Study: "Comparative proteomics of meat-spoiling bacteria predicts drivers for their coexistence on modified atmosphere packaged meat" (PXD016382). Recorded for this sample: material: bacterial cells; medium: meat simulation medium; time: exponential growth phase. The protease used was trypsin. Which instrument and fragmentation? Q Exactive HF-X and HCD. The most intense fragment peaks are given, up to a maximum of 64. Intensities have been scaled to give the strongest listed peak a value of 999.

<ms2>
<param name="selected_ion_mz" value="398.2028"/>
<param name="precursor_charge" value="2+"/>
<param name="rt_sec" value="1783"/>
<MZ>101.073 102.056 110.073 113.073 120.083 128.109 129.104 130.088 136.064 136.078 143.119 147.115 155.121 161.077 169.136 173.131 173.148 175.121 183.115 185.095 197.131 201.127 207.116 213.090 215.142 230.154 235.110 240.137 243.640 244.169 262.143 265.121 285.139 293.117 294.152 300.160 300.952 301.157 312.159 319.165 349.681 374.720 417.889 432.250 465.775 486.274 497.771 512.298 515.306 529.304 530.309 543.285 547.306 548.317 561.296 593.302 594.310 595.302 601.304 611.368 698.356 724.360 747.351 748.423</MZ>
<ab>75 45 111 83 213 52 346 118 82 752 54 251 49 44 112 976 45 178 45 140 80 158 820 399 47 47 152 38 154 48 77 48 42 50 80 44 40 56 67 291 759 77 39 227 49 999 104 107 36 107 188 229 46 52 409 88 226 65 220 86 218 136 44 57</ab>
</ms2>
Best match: AYEIGDK, confident, 99%
Modifications: none | Elemental formula: C35H54N8O13 | Share of listed intensity explained: 36% | Backbone bonds with an ion: 6 of 6 | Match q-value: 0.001 | Protein: Transcription termination/antitermination protein NusA (nusA, A0AAW9JU36) | Protein positions: 86-92 | Measured neutral mass: 794.391 Da
Annotated peaks: a2 at 207.12 | immonium Y at 136.08 | y5 at 561.30 | y1-H2O at 129.10 | y3 at 319.17 | y1 at 147.12 | y5-H2O at 543.29 | y4 at 432.25 | b2 at 235.11 | y6 at 724.36 | y1-NH3 at 130.09 | y2 at 262.14 | y3-H2O at 301.16 | immonium E at 102.06 | EIG internal at 300.16